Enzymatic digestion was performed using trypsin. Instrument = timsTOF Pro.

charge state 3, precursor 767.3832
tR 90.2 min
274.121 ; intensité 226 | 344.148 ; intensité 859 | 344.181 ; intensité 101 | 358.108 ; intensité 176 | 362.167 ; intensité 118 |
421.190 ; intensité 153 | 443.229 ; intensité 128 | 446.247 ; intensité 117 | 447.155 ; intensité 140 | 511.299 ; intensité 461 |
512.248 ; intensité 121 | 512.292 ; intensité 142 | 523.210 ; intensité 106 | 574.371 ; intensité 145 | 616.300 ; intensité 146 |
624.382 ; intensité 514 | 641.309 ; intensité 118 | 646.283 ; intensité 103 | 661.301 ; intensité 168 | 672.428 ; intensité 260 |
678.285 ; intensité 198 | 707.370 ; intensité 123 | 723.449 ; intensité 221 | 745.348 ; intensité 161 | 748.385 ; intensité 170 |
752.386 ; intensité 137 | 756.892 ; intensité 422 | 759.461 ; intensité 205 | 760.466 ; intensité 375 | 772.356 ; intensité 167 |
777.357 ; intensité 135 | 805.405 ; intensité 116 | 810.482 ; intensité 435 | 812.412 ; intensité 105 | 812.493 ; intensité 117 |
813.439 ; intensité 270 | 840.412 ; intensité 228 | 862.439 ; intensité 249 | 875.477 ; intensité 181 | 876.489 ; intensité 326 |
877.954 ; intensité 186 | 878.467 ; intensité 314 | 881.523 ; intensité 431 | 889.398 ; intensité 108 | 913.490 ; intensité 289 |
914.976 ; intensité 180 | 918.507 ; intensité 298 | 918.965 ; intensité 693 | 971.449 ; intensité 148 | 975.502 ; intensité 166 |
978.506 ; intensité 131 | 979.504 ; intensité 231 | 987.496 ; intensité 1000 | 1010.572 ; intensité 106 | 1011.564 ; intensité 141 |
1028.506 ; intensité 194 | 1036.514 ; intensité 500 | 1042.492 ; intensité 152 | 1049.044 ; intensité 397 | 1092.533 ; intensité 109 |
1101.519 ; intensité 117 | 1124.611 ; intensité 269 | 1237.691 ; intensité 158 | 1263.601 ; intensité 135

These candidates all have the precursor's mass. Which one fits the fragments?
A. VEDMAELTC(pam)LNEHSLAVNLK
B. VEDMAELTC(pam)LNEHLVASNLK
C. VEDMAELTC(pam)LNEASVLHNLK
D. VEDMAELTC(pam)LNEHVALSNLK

Answer: C (VEDMAELTC(pam)LNEASVLHNLK).

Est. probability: 99%
Explained peaks: 344.148 b3+, 344.181 int. ELT, 447.155 int. EDMA, 511.299 y4+, 624.382 y5+, 723.449 y6+, 748.385 y13-NH3++, 756.892 y13++, 810.482 y7+, 813.439 y14++, 877.954 y15++, 881.523 y8+, 889.398 b8+, 913.490 y16++, 1010.572 y9+, 1036.514 y18++, 1092.533 y19-NH3++, 1124.611 y10+, 1237.691 y11+